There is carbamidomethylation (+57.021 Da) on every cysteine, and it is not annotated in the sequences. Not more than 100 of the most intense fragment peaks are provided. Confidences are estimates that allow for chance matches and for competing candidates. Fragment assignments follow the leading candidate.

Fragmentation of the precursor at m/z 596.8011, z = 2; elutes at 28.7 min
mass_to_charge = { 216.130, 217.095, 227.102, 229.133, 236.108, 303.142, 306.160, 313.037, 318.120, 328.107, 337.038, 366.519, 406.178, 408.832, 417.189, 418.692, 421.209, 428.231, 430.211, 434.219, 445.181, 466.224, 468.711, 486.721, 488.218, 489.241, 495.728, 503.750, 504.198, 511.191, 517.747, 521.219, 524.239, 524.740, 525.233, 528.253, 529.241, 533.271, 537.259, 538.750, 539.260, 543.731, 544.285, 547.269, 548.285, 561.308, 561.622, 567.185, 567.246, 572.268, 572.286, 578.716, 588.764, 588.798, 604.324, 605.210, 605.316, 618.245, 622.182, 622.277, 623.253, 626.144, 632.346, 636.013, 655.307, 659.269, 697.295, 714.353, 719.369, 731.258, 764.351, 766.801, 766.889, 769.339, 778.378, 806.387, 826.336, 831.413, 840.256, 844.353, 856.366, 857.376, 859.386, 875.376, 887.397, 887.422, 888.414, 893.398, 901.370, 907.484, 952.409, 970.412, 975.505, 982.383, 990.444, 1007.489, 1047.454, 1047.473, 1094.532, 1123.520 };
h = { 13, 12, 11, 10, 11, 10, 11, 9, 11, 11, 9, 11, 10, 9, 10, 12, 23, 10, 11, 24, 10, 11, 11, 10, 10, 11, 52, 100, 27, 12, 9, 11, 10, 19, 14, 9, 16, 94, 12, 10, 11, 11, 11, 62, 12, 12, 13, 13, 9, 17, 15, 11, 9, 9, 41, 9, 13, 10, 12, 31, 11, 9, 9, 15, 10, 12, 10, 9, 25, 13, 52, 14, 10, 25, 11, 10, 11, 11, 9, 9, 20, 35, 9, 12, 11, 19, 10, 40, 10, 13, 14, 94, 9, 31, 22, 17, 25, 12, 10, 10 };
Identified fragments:
533.271: y5
632.346: y6
719.369: y7
503.750: y10(2+)
547.269: y11(2+)
421.209: y9-H2O(2+)
538.750: y11-NH3(2+)
First choice: VSFT[-18.0106]GSVPTGMK - 30%
Measured neutral mass: 1191.588 Da

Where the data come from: Sample conditions: organism: Macaca fascicularis; material: sperm. The proteins had been digested by trypsin. Spectra were acquired on timsTOF Pro.